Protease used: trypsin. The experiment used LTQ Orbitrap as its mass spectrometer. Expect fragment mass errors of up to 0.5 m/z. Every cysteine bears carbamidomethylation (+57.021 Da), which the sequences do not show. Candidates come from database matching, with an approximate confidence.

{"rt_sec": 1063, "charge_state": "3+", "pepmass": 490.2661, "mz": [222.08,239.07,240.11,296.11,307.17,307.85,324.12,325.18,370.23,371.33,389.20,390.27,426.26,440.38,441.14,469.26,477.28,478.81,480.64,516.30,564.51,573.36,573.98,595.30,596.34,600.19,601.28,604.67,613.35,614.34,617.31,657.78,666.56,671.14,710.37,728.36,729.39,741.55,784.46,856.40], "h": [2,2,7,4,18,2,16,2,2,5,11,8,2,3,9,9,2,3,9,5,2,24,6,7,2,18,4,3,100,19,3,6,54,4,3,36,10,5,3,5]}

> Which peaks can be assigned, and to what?
516.30: y5, 307.17: y6++ +P, 741.55: y7 +K, 371.33: y7++, 573.36: y10++ +YLQ, 666.56: y11++ +W, 324.12: b2 +HW, 600.19: b4 +YL, 728.36: b5 +Q, 856.40: b6 +K, 477.28: b7++ +P, 595.30: y6-H2O, 426.26: y8-H2O++, 710.37: b5-H2O, 296.11: a2, 613.35: y6 or b10++, 601.28: b4 iso1, 729.39: b5 iso1

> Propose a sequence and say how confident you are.
HWYLQKPGQSPK
How sure: 0.99

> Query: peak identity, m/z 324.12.
For m/z 324.12, the assignment is b2: the first 2 residues (HW), charge 1+.